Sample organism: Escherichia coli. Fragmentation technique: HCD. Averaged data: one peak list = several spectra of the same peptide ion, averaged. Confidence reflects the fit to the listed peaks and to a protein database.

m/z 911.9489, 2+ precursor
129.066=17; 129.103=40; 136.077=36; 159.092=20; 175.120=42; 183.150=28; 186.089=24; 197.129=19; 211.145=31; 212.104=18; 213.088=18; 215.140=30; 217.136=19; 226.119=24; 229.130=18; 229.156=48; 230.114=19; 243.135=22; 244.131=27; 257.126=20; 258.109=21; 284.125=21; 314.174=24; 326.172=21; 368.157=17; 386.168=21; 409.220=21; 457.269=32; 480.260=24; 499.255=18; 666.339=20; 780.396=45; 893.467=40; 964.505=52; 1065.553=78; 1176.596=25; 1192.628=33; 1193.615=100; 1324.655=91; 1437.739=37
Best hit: GAGAELMQTALNWAYAR
P(correct): 0.99
Chemical formula: C80H123N23O24S; Monoisotopic mass: 1821.8832 Da; Matched intensity: 68%; Cleavages seen: 13 of 16; Taxon: Escherichia coli
Peak annotations:
175.120  y1
409.220  y3
480.260  y4
666.339  y5
893.467  y7
964.505  y8
1065.553  y9
1193.615  y10
1324.655  y11
1437.739  y12
129.066  b2
186.089  b3
257.126  b4
386.168  b5
499.255  b6
229.130  y2-NH3
1176.596  y10-NH3
368.157  b5-H2O
212.104  internal QT-H2O
215.140  internal EL-CO
230.114  internal QT
243.135  internal EL
258.109  internal GAE
314.174  internal AEL
136.077  immonium Y
159.092  immonium W